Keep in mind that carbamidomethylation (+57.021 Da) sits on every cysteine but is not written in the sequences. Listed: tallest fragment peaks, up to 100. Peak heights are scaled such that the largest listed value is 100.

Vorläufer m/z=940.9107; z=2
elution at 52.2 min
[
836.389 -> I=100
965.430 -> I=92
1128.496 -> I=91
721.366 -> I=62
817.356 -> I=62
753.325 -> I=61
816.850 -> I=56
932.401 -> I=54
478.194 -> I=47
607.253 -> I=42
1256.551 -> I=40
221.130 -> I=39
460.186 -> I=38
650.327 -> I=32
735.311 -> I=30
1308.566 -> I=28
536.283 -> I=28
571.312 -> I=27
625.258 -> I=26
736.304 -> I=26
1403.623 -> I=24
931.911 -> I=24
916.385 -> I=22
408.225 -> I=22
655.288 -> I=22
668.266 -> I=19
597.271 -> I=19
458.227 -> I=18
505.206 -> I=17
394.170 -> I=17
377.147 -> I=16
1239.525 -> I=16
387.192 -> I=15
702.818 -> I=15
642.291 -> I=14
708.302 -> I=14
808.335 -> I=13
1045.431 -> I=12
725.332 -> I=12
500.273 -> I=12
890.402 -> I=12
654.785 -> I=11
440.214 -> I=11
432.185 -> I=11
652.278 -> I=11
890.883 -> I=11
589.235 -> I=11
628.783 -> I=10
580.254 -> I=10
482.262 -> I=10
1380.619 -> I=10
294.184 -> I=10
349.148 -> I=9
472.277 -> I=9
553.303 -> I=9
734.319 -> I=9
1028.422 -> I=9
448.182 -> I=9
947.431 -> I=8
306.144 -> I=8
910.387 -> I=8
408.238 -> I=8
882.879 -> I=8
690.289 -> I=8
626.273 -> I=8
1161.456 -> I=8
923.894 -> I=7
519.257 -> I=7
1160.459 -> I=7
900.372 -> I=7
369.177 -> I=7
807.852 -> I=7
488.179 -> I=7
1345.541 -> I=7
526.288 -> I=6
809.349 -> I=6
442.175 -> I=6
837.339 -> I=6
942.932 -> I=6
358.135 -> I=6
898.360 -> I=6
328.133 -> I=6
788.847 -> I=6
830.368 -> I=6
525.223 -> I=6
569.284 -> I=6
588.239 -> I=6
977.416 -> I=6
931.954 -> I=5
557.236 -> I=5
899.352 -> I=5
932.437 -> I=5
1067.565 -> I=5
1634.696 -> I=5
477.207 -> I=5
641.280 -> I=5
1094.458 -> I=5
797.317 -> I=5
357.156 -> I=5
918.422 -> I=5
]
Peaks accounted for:
y7	836.389
y8	965.430
y9	1128.496
y6	721.366
y14 2+ iso1	817.356
b7	753.325
y14 2+	816.850
precursor-NH3 2+	932.401
b5	478.194
b6-H2O	607.253
y10	1256.551
a2	221.130
b5-H2O	460.186
y5	650.327
b7-H2O	735.311
y4	536.283
b6	625.258
b7-NH3	736.304
y11	1403.623
precursor-H2O 2+	931.911
b8	916.385
y3	408.225
a6	597.271
int(FGGD)	377.147
y10-NH3	1239.525
y14-NH3 2+	808.335
b9	1045.431
y10 2+	628.783
y2	294.184
int(GDFQ)	448.182
y8-H2O	947.431
b3	306.144
b10 iso1	1161.456
y4-NH3	519.257
b10	1160.459
y14-H2O 2+	807.852
b12	1345.541
b8-NH3	899.352
ID: TFGGDFQYEDANQNFK, 99%
Precursor error: +2.9 ppm
Explained intensity: 67%
Cleavages seen: 12 of 15
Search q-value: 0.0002
Observed mass: 1879.807 Da
Specificity: one end was not made by the enzyme

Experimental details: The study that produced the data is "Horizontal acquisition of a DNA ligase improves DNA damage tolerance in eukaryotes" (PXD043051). Species sampled: Adineta vaga. Sample conditions: material: whole animal soluble protein extract. Digested with trypsin. The instrument used was timsTOF Pro.